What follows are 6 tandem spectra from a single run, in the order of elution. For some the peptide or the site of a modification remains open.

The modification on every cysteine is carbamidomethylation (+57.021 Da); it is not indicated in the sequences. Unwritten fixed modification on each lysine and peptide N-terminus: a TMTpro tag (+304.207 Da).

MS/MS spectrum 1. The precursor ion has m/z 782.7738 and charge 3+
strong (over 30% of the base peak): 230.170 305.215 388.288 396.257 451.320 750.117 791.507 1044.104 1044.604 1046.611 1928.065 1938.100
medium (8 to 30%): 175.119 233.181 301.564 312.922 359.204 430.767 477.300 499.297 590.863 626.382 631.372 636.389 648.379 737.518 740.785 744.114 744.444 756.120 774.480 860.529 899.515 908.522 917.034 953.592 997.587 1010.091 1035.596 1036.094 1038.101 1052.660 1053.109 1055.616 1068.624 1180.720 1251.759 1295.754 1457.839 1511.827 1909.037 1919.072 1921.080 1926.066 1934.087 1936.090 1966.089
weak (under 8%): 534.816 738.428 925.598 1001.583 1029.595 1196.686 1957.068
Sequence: KSEVQAHS[Phospho]PSRK (99%)
Explained intensity: 44%
Peak identities:
305.22: cleaved tag
396.26: y4^2
430.77: y5-H3PO4^2
451.32: y1
477.30: b3^2
499.30: y6-H3PO4^2
534.82: y7-H3PO4^2
590.86: b5^2
626.38: b6^2
648.38: y9-H3PO4^2
737.52: b1
750.12: parent-H3PO4^3
774.48: y4-NH3
791.51: y4
860.53: y5-H3PO4
899.52: b11-H3PO4^2
925.60: a3
953.59: b3
997.59: y6-H3PO4
1052.66: b4
1068.62: y7-H3PO4
1180.72: b5
1196.69: y8-H3PO4
1251.76: b6
1295.75: y9-H3PO4
1457.84: b8-H3PO4
1511.83: y11-H3PO4

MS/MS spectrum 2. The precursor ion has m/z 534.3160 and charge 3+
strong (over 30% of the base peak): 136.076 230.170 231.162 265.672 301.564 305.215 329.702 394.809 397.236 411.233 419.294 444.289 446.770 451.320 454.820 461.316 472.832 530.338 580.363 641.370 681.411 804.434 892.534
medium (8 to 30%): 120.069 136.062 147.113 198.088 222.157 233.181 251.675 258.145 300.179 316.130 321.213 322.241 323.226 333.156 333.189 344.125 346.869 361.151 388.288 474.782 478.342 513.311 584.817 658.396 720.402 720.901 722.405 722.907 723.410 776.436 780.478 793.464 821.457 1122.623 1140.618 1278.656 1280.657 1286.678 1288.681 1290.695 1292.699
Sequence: RQMSLTEK (98%)
Explained intensity: 21%
Peak identities:
231.16: b1^2
305.22: cleaved tag
451.32: y1
461.32: b1
580.36: y2
681.41: y3
1122.62: y7-H2O
1140.62: y7

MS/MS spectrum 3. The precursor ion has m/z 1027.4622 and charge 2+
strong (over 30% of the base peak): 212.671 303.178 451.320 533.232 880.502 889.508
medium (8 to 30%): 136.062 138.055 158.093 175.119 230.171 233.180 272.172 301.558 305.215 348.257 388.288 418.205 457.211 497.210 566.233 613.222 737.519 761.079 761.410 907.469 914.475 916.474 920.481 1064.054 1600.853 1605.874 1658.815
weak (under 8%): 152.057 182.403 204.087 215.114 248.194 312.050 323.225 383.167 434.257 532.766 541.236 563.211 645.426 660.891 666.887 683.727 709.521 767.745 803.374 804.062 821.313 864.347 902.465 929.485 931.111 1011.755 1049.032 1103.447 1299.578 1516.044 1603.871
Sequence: KS[Phospho]STS[Phospho]FDDDAGR (30%); alternatively KSS[Phospho]TS[Phospho]FDDDAGR (30%); alternatively KSST[Phospho]S[Phospho]FDDDAGR (30%)
Positional isomers that this scan does not fully resolve.
Peak identities (first sequence):
158.09: y1-NH3
175.12: y1
215.11: y2-NH3
303.18: y3
305.22: cleaved tag
418.21: y4
533.23: y5
709.52: a1
737.52: b1
864.35: y8-H3PO4

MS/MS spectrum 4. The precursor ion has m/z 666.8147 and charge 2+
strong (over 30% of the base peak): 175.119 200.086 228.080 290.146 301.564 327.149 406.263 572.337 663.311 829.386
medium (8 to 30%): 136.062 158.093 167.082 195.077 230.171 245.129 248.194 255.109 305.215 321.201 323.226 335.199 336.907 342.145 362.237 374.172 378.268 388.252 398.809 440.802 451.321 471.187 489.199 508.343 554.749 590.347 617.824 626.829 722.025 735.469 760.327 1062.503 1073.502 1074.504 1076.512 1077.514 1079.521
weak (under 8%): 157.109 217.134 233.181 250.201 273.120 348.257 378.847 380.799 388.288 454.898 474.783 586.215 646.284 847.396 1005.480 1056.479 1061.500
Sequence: TPS[Phospho]PFEDR (98%)
Explained intensity: 41%
Peak identities:
157.11: y1-H2O
158.09: y1-NH3
175.12: y1
273.12: y2-NH3
290.15: y2
305.22: cleaved tag
374.17: int. PFE
378.27: a1
406.26: b1
489.20: int. PFED
572.34: b3-H3PO4
617.82: parent-H3PO4^2
646.28: y5-NH3
663.31: y5
829.39: y7-H3PO4

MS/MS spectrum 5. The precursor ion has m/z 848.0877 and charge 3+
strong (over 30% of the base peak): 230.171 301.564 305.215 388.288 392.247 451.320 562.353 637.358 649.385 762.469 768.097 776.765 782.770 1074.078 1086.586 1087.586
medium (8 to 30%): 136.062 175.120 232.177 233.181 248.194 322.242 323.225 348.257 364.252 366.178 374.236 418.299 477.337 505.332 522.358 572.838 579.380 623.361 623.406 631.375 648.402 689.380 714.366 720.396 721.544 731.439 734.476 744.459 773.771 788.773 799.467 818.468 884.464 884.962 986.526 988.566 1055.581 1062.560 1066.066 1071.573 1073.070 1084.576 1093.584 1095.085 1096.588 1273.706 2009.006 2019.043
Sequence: SIGSLPEREPS[Phospho]ASTS[Phospho]QK (80%); alternatively SIGSLPEREPSAST[Phospho]S[Phospho]QK (5%); alternatively SIGSLPEREPSAS[Phospho]TS[Phospho]QK (5%)
Positional isomers that this scan does not fully resolve.
Peak identities (first sequence):
305.22: cleaved tag
364.25: a1
392.25: b1
451.32: y1
477.34: a2
505.33: b2
562.35: b3
572.84: b8^2
579.38: y2
631.38: b4-H2O
637.36: b9^2
648.40: y3-H3PO4
649.39: b4
720.40: b11-H3PO4^2
734.48: a5
744.46: b5-H2O
762.47: b5
988.57: b7
1273.71: b9

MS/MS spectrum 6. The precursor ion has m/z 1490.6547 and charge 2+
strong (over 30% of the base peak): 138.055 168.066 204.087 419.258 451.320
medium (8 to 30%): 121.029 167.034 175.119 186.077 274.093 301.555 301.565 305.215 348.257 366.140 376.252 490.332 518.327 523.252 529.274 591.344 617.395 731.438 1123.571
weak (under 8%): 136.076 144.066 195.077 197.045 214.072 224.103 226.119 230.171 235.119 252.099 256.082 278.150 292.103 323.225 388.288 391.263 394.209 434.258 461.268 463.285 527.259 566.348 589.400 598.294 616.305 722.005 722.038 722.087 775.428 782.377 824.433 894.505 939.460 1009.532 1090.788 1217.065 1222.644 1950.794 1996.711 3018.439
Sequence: NVVNYDNVVDAGS[Phospho]ET[Phospho]DEEDK (99%)
Explained intensity: 29%
Peak identities:
136.08: imm. Y
305.22: cleaved tag
391.26: a1
419.26: b1
451.32: y1
490.33: a2
518.33: b2
566.35: y2
589.40: a3
617.40: b3
731.44: b4
824.43: y4
894.51: b5
939.46: y5
1009.53: b6
1123.57: b7
1222.64: b8

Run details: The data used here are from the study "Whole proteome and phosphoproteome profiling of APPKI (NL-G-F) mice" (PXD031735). Biological source: Mus musculus. Sample details: material: brain. Cleavage enzyme: trypsin. MS instrument: Q Exactive HF | fragmentation: HCD.